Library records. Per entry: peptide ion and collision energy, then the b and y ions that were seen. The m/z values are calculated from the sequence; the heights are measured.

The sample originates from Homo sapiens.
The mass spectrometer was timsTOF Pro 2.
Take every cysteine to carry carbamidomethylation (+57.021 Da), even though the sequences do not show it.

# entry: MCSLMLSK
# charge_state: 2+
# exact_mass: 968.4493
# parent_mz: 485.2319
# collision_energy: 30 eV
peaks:
478.27 : 100 y4
678.39 : 71 y6
234.14 : 37 y2
347.23 : 35 y3
591.35 : 32 y5
292.08 : 20 b2
492.19 : 17 b4
838.42 : 17 y7
//

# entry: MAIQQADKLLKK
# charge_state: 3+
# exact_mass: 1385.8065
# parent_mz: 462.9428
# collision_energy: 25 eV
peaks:
943.59 : 100 y8
592.87 : 97 y10^2
572.29 : 70 b5
501.38 : 37 y4
628.39 : 37 y11^2
1071.65 : 37 y9
//

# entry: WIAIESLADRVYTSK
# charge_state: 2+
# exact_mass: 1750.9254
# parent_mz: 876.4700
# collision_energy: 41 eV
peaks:
700.37 : 100 b6
498.26 : 91 y4
371.21 : 82 b3
1139.61 : 71 y10
753.43 : 64 y6
999.51 : 54 b9
1052.57 : 54 y9
1381.73 : 53 y12
1452.77 : 50 y13
868.45 : 42 y7
1417.75 : 32 b12
1518.80 : 28 b13
1254.68 : 27 b11
1268.65 : 15 y11
597.32 : 14 y5
613.33 : 14 b5
939.49 : 14 y8
1155.62 : 14 b10
300.17 : 13 b2
//

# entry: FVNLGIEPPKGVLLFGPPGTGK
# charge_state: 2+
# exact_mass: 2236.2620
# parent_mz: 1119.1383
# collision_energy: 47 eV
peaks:
644.38 : 100 b6
556.31 : 58 y6
773.42 : 54 b7
986.57 : 53 y10
361.19 : 41 b3
531.29 : 37 b5
613.33 : 31 y7
1477.88 : 30 b14
1681.97 : 26 b16
1152.64 : 25 b11
1085.64 : 23 y11
760.40 : 17 y8
474.27 : 14 b4
1464.86 : 12 y15
459.26 : 11 y5
1593.90 : 11 y16
1367.80 : 10 y14
//